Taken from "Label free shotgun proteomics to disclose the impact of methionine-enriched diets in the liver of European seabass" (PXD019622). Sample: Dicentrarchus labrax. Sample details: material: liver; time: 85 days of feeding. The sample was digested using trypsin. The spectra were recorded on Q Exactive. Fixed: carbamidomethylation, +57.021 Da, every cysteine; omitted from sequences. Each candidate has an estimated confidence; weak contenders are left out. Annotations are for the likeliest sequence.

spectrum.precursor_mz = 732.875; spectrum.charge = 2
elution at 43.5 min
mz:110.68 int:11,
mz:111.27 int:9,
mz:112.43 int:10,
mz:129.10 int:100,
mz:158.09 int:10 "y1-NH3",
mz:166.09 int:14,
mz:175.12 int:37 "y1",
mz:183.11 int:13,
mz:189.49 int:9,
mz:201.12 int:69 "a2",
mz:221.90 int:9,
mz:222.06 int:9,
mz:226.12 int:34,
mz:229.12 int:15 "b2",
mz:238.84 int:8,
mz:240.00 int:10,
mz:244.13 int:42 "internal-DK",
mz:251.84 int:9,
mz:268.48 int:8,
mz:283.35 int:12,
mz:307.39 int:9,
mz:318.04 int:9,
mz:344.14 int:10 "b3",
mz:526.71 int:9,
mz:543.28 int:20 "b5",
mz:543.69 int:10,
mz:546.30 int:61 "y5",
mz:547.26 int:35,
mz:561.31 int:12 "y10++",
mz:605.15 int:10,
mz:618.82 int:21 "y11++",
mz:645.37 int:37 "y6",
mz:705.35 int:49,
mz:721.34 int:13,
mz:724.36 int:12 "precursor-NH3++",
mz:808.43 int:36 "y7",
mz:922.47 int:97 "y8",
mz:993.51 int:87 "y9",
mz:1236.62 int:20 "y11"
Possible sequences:
  DIDKANYVSNGLR	99%
Modifications: none | Monoisotopic mass: 1463.7369 Da | Backbone bonds with an ion: 8 of 12 | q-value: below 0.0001 | Source protein: aldehyde dehydrogenase (NAD(+)) (LOC127367446, A0A8C4I7D7) | Protein positions: 489-501 | Precursor neutral mass: 1463.735 Da | Order taken from the database: D1-I2, S9-L12